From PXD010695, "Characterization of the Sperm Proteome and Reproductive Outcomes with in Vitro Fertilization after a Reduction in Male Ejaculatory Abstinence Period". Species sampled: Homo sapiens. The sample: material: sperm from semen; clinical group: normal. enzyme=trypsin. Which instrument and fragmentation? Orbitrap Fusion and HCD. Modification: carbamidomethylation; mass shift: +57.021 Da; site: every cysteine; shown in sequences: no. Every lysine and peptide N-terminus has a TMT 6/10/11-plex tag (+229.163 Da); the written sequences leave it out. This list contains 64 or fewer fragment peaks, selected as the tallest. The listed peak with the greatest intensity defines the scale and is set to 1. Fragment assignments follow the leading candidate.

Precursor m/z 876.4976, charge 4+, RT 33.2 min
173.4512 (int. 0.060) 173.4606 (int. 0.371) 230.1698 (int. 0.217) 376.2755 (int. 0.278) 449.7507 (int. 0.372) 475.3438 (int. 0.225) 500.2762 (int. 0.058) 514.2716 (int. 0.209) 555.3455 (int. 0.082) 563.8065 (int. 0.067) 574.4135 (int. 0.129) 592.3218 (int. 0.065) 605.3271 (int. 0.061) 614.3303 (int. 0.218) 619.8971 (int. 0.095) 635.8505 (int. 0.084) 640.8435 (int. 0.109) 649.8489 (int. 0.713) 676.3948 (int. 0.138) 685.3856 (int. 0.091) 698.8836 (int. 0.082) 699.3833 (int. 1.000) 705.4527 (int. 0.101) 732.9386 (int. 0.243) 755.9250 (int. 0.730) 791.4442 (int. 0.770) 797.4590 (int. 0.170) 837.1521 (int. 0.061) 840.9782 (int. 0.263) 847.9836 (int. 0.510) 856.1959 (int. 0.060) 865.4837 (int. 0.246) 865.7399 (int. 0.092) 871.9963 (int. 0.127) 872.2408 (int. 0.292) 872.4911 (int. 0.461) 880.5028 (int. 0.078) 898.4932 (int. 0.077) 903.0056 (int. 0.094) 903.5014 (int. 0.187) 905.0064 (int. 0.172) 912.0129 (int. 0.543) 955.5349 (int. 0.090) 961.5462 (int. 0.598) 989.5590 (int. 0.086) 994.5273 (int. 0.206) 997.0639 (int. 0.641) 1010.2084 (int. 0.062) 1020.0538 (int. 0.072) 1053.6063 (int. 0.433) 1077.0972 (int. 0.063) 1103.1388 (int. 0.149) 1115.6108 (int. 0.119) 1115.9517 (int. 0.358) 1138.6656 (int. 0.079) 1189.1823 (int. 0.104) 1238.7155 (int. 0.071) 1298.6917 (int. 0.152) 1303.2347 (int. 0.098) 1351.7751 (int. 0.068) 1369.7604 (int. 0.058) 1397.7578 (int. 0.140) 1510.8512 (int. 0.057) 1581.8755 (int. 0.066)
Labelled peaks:
ion	m/z
y1	376.2755
y2	475.3438
y3	574.4135
y4	705.4527
y5	865.4837
y6	994.5273
y7	1351.7751
y7^2	676.3948
y8^2	732.9386
y9^2	797.4590
y10^2	847.9836
y11^2	912.0129
y12^2	961.5462
y13^2	997.0639
y14^2	1053.6063
y15^2	1103.1388
y16^2	1138.6656
y17^2	1189.1823
y18^2	1238.7155
y19^2	1303.2347
b6	898.4932
b6^2	449.7507
b7^2	514.2716
b8^2	563.8065
b9^2	614.3303
b10	1298.6917
b10^2	649.8489
b11	1397.7578
b11^2	699.3833
b12	1510.8512
b12^2	755.9250
b13	1581.8755
b13^2	791.4442
b14^2	840.9782
b15^2	905.0064
b16^2	955.5349
b17^2	1020.0538
b19^3	837.1521
b23^3	1010.2084
y11-18^2	903.0056
y11-17^2	903.5014
b3-17	555.3455
b9-18^2	605.3271
b10-18^2	640.8435
a11	1369.7604
p-18^4	871.9963
p-17^4	872.2408
intact tag	230.1698
p-17^4 iso1	872.4911
Possible identities:
  SVRPNDEVTAVLAVQTELKECMVVK: 0.99
Modifications: only the fixed ones; Molecular formula: C144[13C]12H267N36[15N]3O46S2; Monoisotopic mass: 3501.9507 Da; Explained intensity: 87%; Cleavages seen: 19 of 24; Species: Homo sapiens; Order not shown by the fragments: S1-D6